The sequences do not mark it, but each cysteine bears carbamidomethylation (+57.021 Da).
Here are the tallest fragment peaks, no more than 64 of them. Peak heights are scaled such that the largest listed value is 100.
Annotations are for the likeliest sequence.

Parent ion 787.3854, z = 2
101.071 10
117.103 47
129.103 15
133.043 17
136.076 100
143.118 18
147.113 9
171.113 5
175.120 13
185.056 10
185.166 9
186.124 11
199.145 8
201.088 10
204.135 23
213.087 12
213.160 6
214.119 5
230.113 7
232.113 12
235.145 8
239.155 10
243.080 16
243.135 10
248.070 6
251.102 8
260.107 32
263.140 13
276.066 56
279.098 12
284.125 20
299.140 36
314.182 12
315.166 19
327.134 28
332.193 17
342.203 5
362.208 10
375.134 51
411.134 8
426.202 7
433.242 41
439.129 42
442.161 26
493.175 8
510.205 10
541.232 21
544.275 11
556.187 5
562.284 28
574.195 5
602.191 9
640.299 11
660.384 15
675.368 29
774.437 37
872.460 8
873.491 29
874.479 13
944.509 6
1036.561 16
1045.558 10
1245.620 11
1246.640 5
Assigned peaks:
- 147.113: y1
- 204.135: y2
- 332.193: y3
- 433.242: y4
- 562.284: y5
- 675.368: y6
- 774.437: y7
- 1036.561: y9
- 260.107: b2
- 375.134: b3
- 129.103: y1-H2O
- 186.124: y2-H2O
- 314.182: y3-H2O
- 315.166: y3-NH3
- 544.275: y5-H2O
- 232.113: a2
- 185.166: int. VI-CO
- 199.145: int. VV
- 213.160: int. VI
- 230.113: int. TQ
- 235.145: int. YV-CO
- 243.135: int. IE
- 248.070: int. CD-CO
- 251.102: int. DY-CO
- 263.140: int. YV
- 276.066: int. CD
- 279.098: int. DY
- 299.140: int. YY-CO
- 327.134: int. YY
- 342.203: int. VIE
- 362.208: int. YVV
- 426.202: int. YYV
- 439.129: int. CDY
- 442.161: int. DYY
- 541.232: int. DYYV
- 602.191: int. CDYY
- 101.071: imm Q
- 133.043: imm C(cam)
- 136.076: imm Y
Ranked matches:
1. VCDYYVVIETQGK | 99%
Modifications: only the fixed ones
Molecular formula: C70H108N16O23S
Calculated monoisotopic mass: 1572.7494 Da
Precursor error: +4.4 ppm
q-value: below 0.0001
Protein match: Inosine/uridine-preferring nucleoside hydrolase domain-containing protein (HMPREF9195_01193, A0AA87NUJ0)
Position in protein: 255-267
Precursor neutral mass: 1572.756 Da

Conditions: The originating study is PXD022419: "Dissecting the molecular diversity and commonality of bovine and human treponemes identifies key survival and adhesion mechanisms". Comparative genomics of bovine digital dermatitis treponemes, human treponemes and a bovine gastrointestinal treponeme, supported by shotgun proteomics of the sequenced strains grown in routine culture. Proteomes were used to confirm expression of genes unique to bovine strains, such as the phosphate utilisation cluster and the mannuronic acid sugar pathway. Sample details: material: cell pellet. Digestion of the proteins employed trypsin. Spectrometer: Q Exactive.